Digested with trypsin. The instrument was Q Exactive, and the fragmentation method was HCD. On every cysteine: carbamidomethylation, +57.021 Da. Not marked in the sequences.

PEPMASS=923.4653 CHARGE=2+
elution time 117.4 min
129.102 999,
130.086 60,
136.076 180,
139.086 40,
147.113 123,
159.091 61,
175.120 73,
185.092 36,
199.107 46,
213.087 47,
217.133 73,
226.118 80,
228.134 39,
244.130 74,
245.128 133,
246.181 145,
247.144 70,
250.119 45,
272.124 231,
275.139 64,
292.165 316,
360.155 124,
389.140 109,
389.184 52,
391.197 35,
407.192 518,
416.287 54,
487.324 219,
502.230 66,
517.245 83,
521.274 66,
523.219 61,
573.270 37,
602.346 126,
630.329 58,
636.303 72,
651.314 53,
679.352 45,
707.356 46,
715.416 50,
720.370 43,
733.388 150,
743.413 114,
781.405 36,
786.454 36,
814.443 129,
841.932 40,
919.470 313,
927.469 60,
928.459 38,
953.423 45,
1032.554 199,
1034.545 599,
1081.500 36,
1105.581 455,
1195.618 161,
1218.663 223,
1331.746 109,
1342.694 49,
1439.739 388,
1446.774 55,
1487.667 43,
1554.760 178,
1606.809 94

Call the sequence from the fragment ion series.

The neutral mass is 1844.916 Da for the 2+ precursor at m/z 923.4653.

y fragments, read from the C-terminus, starting with one water and one proton (19.018):
y1 147.113: +128.095 = K
y2 246.181: +99.068 = V
y4 416.287: +170.106 = perhaps A + V, or G + L/I (order unknown)
y5 487.324: +71.037 = A
y6 602.346: +115.022 = D
y7 733.388: +131.042 = M
y8 919.470: +186.082 = W
y9 1032.554: +113.084 = L/I
y10 1195.618: +163.064 = Y
y11 1342.694: +147.076 = F
y12 1439.739: +97.045 = P
y13 1554.760: +115.021 = D
Remaining mass between the last y ion and MH+: 291.16 = perhaps K + Y (order unknown)

For the b series, read from the N-terminus and start from a proton (1.007):
b2 292.165: +291.158 = perhaps K + Y (order unknown)
b3 407.192: +115.027 = D
b5 651.314: +244.122 = perhaps F + P, or L/I + M (order unknown)
b7 927.469: +276.155 = perhaps L/I + Y (order unknown)
b ion 1487.667: +560.198 = residues left unassigned
The gap from the last b ion to the whole peptide (MH+, less water) is 340.25, which corresponds to residues left unassigned

Given the precursor mass, the b ion at 1487.667 and the y ion at 416.287 break bonds that are 57.02 apart: G
Given the precursor mass, the b ion at 1487.667 and the y ion at 246.181 break bonds that are 113.08 apart: L/I

Putting the steps together: [291.158]DPFYLWMDAGLVK. This is not a full sequence. Any L could be I.

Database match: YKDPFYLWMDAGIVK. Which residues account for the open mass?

YK accounts for the 291.158 gap (calc. 291.158).
Peptide mass: 1844.917 Da (calculated).

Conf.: very strong, 99%
Interpreted peaks: 129.10 y1-H2O, 130.09 y1-NH3, 136.08 immonium Y, 147.11 y1, 159.09 immonium W, 185.09 internal DP-CO, 213.09 internal DP, 217.13 internal PF-CO, 244.13 internal KD, 245.13 internal PF, 246.18 y2, 275.14 b2-NH3, 292.17 b2, 360.16 internal DPF, 389.18 b3-H2O, 407.19 b3, 416.29 y4, 487.32 y5, 521.27 internal PFYL, 523.22 internal DPFY, 602.35 y6, 651.31 b5, 707.36 internal PFYLW, 720.37 y12^2, 733.39 y7, 841.93 y14^2, 919.47 y8, 927.47 b7, 1032.55 y9, 1195.62 y10, 1342.69 y11, 1439.74 y12, 1487.67 b12, 1554.76 y13